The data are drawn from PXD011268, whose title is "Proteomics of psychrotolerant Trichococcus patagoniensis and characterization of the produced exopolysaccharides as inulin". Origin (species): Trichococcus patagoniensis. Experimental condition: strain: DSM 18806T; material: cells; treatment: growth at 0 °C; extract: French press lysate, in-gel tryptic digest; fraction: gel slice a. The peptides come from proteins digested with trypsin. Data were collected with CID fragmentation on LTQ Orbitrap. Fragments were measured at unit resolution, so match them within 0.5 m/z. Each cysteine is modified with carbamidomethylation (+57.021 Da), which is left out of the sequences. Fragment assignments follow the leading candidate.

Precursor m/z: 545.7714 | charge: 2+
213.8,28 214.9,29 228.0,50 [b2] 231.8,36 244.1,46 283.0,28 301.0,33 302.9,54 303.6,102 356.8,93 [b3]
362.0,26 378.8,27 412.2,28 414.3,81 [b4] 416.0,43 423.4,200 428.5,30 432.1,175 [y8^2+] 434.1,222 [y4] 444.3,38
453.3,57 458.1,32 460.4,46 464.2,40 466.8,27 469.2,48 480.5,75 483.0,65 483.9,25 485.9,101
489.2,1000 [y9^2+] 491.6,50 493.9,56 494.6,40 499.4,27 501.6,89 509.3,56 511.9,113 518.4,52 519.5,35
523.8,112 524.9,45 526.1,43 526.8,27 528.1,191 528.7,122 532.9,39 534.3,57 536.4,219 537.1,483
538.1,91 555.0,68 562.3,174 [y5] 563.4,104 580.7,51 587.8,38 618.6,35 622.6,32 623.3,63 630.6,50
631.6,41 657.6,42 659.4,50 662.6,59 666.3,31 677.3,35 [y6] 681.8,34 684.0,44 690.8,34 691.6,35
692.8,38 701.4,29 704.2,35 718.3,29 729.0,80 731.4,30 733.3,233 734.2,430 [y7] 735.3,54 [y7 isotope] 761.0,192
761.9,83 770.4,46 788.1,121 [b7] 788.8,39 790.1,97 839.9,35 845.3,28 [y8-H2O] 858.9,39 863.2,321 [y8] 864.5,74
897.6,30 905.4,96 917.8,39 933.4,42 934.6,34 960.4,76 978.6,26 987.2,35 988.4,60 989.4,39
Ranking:
1. INEGDKMAGR: confident, 99%
Molecular formula: C43H75N15O16S | Intensity explained: 33% | Bonds covered: 7 of 9 | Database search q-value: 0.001 | From protein: DNA-directed RNA polymerase subunit beta (rpoB, A0A2T5IJE2) | Species: Trichococcus patagoniensis